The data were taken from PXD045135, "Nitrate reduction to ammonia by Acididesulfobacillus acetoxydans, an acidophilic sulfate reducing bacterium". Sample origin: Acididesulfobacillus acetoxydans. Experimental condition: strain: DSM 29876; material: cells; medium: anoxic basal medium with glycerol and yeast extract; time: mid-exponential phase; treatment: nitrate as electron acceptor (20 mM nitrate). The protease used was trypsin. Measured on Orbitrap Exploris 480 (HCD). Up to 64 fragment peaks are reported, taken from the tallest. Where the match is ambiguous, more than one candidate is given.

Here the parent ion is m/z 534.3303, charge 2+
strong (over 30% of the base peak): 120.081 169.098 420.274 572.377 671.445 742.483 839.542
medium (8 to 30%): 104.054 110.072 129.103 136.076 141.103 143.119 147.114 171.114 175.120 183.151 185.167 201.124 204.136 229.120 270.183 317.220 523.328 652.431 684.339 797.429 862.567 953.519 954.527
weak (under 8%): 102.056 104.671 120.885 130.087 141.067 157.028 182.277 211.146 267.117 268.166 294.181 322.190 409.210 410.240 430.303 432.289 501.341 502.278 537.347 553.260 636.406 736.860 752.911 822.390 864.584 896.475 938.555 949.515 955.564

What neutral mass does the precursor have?
1066.646 Da, from (m/z − 1.00728) × 2.

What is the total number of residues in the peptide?
The peptide has 11 residues.

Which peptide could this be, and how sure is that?
IDPAVAALLGK, probability 0.99

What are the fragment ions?
y1-H2O = 129.103; y1-NH3 = 130.087; internal-PA-CO = 141.103; y1 = 147.114; internal-PA = 169.098; a2 = 201.124; y2 = 204.136; b2 = 229.120; internal-PAV = 268.166; y3 = 317.220; internal-PAVAA = 410.240; y9^2 = 420.274; y4 = 430.303; y5 = 501.341; internal-PAVAAL = 523.328; y6 = 572.377; y7 = 671.445; y8 = 742.483; y9 = 839.542
Another precursor seems to contribute: IGVIFQDFK [z=2] - b2 = 171.114; b3 = 270.183; y2 = 294.181; y3 = 409.210; y5 = 684.339; y6 = 797.429; y8 = 953.519